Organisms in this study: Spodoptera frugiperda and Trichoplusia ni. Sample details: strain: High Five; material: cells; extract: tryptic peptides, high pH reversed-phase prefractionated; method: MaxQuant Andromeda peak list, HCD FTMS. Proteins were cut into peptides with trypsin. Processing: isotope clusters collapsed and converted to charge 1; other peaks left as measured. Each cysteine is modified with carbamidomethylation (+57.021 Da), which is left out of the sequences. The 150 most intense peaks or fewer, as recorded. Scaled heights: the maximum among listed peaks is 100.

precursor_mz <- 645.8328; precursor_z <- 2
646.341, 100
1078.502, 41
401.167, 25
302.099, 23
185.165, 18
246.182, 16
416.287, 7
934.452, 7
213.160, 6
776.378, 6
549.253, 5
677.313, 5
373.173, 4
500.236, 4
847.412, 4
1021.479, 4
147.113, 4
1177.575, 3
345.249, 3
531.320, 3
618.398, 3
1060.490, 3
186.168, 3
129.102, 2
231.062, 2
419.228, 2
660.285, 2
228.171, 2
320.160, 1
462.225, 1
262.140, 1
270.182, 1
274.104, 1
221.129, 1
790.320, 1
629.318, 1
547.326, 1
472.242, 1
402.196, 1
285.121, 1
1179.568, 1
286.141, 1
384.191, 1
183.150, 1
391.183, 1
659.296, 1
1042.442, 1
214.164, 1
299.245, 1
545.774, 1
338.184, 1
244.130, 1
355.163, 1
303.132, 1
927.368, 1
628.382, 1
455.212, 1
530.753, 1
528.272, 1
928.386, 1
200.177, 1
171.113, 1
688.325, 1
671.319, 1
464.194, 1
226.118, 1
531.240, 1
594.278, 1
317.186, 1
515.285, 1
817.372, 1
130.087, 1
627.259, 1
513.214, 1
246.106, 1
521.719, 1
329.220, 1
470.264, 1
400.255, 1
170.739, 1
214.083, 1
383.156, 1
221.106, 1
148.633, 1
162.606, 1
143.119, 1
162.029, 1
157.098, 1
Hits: {"LVGSSAVQSAEDK": "99%"}
PTMs: none
Molecular formula: C53H91N15O22
Monoisotopic mass: 1289.6463 Da
Matched intensity: 37%
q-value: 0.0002
Protein's organism: Trichoplusia ni
Residues the ladder does not order: none
Fragment ions: 129.102 y1-H2O, 130.087 y1-NH3, 143.119 AV-CO internal, 147.113 y1, 157.098 VG internal, 171.113 AV internal, 185.165 a2, 186.168 a2 M+1, 213.160 b2, 214.164 b2 M+1, 244.130 y2-H2O, 262.140 y2, 270.182 b3, 303.132 GSSA internal, 373.173 y3-H2O, 391.183 y3, 462.225 y4, 515.285 b6, 530.753 y11-H2O^2, 531.240 y5-H2O, 549.253 y5, 659.296 y6-H2O, 660.285 y6-NH3, 677.313 y6, 776.378 y7, 847.412 y8, 934.452 y9, 1021.479 y10, 1060.490 y11-H2O, 1078.502 y11, 1177.575 y12